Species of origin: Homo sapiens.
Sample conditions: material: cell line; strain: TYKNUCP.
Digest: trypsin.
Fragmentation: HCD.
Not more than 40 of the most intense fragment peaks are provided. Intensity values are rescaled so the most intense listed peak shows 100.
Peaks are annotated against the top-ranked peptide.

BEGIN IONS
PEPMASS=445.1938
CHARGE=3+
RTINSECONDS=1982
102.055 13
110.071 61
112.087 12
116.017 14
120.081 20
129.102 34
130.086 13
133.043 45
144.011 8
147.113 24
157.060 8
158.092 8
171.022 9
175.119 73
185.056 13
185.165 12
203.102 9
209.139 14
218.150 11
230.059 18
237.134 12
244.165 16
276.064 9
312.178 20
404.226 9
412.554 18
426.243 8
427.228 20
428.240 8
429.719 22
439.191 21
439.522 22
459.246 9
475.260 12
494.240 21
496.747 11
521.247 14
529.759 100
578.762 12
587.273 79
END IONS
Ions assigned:
175.119,y1 +R
312.178,y2 +H
459.246,y3 +F
429.719,y6^2 +REN
494.240,y7^2 +E
529.759,y8^2 +A
587.273,y9^2 +D
276.064,b2 +C(+57.02)D
158.092,y1-NH3
521.247,y8-NH3^2
578.762,y9-NH3^2
133.043,a1
439.191,precursor-H2O^3
439.522,precursor-NH3^3
102.055,immonium E
110.071,immonium H
112.087,immonium R-NH3
120.081,immonium F
Peptide matches:
  C(+57.02)DAERENFHR | 0.99
Calculated mass: 1332.5629 Da | Bond coverage: 7 of 9 | From protein: Protein unc-45 homolog A (UNC45A, Q9H3U1) | Measured neutral mass: 1332.560 Da | Order not fixed by the main ion series: R5-N7